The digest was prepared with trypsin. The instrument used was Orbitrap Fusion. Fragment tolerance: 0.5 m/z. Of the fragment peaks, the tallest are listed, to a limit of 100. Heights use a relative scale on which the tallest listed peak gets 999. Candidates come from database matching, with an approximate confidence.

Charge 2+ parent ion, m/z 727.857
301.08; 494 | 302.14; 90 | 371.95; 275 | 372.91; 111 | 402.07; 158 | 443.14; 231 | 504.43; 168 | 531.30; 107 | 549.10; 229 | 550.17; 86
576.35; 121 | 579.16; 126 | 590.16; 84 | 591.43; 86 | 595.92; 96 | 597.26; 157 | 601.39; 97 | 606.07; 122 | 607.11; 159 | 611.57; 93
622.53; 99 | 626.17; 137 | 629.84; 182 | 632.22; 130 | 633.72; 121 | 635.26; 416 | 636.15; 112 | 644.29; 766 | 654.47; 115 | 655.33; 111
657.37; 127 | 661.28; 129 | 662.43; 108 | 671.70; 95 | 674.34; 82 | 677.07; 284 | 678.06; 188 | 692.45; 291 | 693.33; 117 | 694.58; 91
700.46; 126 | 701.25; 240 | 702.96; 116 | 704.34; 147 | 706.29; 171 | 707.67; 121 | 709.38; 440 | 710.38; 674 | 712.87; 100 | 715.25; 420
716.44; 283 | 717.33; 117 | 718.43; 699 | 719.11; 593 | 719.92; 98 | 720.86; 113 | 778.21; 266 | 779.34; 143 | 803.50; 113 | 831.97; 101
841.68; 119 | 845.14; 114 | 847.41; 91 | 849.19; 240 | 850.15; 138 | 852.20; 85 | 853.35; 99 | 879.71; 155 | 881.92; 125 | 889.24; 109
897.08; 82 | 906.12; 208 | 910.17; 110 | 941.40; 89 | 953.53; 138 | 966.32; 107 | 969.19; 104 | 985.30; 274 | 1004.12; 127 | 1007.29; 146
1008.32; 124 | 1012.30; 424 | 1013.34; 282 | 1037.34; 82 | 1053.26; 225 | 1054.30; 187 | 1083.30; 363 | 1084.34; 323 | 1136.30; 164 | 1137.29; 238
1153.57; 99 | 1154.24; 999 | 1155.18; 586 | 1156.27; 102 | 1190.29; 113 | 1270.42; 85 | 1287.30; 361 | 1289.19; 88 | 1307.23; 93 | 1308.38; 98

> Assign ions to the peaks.
1154.24,b10
718.43,precursor-H2O++
1155.18,b10 iso1
301.08,y3
1012.30,y9
635.26,y11++
1083.30,y10
677.07,y6 or b6
1013.34,y9 iso1
371.95,b3
778.21,y7 or b7
849.19,y8
1137.29,b10-NH3
443.14,b4
549.10,y5
1053.26,b9
906.12,b8
1054.30,b9 iso1
1136.30,b10-H2O
402.07,y4
850.15,y8 iso1
606.07,b5
889.24,b8-NH3
1308.38,b12
550.17,y5 iso1

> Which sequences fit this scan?
NAWAYATQFTPGK [high]

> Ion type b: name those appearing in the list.
b3, b4, b5, b8, b9, b10 and b12.

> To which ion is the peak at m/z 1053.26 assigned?
The peak at m/z 1053.26 is the ion b9, which here means the first 9 residues (NAWAYATQF), charge 1+.